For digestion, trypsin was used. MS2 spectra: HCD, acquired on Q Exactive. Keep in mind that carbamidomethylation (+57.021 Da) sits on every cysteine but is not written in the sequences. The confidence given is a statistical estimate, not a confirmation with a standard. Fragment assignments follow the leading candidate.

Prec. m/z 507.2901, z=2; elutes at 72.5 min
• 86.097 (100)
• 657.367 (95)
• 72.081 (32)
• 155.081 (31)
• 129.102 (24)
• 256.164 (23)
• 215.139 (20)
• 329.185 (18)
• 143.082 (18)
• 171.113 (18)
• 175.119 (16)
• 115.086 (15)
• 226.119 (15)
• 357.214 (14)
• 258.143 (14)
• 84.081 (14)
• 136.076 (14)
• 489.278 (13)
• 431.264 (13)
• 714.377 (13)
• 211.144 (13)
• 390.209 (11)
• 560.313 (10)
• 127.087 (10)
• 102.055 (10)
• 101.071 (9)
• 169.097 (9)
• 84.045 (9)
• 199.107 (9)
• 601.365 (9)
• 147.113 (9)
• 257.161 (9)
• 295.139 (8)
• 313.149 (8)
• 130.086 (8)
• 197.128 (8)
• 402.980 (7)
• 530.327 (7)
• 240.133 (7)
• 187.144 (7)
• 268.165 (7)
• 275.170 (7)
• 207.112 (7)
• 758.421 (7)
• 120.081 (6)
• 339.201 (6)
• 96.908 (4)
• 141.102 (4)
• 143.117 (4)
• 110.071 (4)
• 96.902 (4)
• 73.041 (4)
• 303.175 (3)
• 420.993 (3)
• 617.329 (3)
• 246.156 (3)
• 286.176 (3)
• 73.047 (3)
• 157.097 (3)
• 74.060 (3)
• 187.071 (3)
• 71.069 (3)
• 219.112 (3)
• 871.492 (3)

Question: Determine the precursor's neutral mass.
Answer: 1012.566 Da. Working: subtract the proton mass 1.00728 from the m/z, then multiply by 2.

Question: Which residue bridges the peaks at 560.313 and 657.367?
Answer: A gap of 97.054 fits proline (P), residue mass 97.053.

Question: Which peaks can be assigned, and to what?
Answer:
y1 +R 175.119
y3 +AG 303.175
y4 +S 390.209
y5 +V 489.278
y6 +A 560.313
y7 +P 657.367
y7++ 329.185
y8 +T 758.421
y9 +L 871.492
b2 +AA 143.082
b3 +L 256.164
b4 +T 357.214
b4-H2O 339.201
a2 115.086
internal-PA-CO 141.102
internal-AV-CO 143.117
internal-PA 169.097
internal-AV 171.113
internal-LT-CO 187.144
internal-LT-H2O 197.128
internal-TP 199.107
internal-LT 215.139
internal-AVS-H2O 240.133
internal-AVS 258.143
internal-PAV 268.165
internal-ALT 286.176
V immonium 72.081
T immonium 74.060
L/I immonium 86.097

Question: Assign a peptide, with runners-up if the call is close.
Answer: AALTPAVSAGR (0.99)

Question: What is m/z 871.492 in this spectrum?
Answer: Identity of m/z 871.492: y9 - the last 9 residues (LTPAVSAGR), charge 1+.

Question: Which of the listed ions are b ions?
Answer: b2, b3 and b4.

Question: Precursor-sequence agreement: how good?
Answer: Compared with the calculated m/z (507.2905), the error amounts to -0.9 ppm.

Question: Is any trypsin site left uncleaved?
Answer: Count: 0.